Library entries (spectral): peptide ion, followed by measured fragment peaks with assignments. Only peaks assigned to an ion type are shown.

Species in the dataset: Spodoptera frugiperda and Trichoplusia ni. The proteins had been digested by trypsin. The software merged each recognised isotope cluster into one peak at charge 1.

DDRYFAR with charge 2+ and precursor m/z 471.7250
120.081 12 immonium F
136.076 12 immonium Y
158.092 39 y1-NH3
175.119 169 y1
229.130 12 y2-NH3
231.061 11 b2
246.156 18 y2
393.225 46 y3
405.699 21 y6-NH3++
462.720 17 p-H2O++
463.213 58 p-NH3++
550.233 12 b4
556.290 121 y4
697.301 67 b5
712.389 277 y5
768.337 51 b6
827.414 507 y6
942.442 999 p
Confidence in the match: confident, 99%

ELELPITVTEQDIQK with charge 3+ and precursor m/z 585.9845
129.102 31 y1-H2O
130.086 42 y1-NH3
147.113 71 y1
173.129 132 internal-TV-CO
183.150 169 internal-LP-CO
201.124 110 internal-TV
203.103 47 internal-TE-CO
211.144 117 internal-LP
215.140 203 a2
225.124 150 b2-H2O
231.098 51 internal-TE
242.150 30 internal-IQ
243.134 113 b2
244.093 42 internal-QD
257.161 61 y2-H2O
258.145 95 y2-NH3
275.172 112 y2
294.182 250 internal-PIT-H2O
312.192 196 internal-PIT
354.167 203 b3-H2O
357.177 17 internal-QDI
372.177 196 b3
388.257 108 y3
457.263 17 a4
467.251 88 b4-H2O
474.184 82 internal-TEQD
485.260 121 b4
503.284 122 y4
582.314 145 b5
613.336 31 y5-H2O
614.319 97 y5-NH3
631.341 247 y5
695.397 34 b6
742.371 39 y6-H2O
760.384 364 y6
778.436 71 b7-H2O
796.442 57 b7
844.413 62 y7-NH3
861.432 999 y7
943.476 32 y8-NH3
960.501 250 y8
1043.540 67 y9-H2O
1061.551 320 y9
1253.673 126 b11
1271.693 52 y11
Confidence in the match: confident, 99%

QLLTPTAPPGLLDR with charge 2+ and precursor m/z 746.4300
171.113 12 internal-GL
175.119 55 y1
181.098 16 internal-TP-H2O
187.144 19 internal-LT-CO
197.129 74 internal-LT-H2O
199.108 17 internal-TP
214.155 176 a2
215.139 37 internal-LT
224.139 82 b2-H2O
225.124 22 b2-NH3
227.176 11 internal-LL
242.150 166 b2
252.134 23 internal-PPG
270.146 16 internal-PTA
290.146 10 y2
337.224 61 b3-H2O
338.207 54 b3-NH3
355.234 161 b3
403.231 13 y3
438.270 52 b4-H2O
439.256 98 b4-NH3
456.282 50 b4
569.318 11 y11++
573.340 11 y5
593.326 35 internal-PPGLLD
670.390 52 y6
707.411 44 b7-H2O
749.434 17 y7-H2O
750.420 57 y7-NH3
767.442 468 y7
838.480 116 y8
939.529 97 y9
1018.566 77 y10-H2O
1036.580 999 y10
1119.612 18 y11-H2O
1137.628 379 y11
1232.705 24 y12-H2O
1250.712 286 y12
Confidence in the match: confident, 99%

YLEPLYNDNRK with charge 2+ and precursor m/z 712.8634
136.076 162 immonium Y
249.160 308 a2
277.154 162 b2
405.202 21 y6++
417.259 72 y3
532.283 25 y4
646.327 71 y5
809.391 141 y6
922.477 72 y7
1002.506 25 y8-NH3
1019.527 999 y8
1130.567 163 y9-H2O
1148.574 174 y9
Confidence in the match: confident, 99%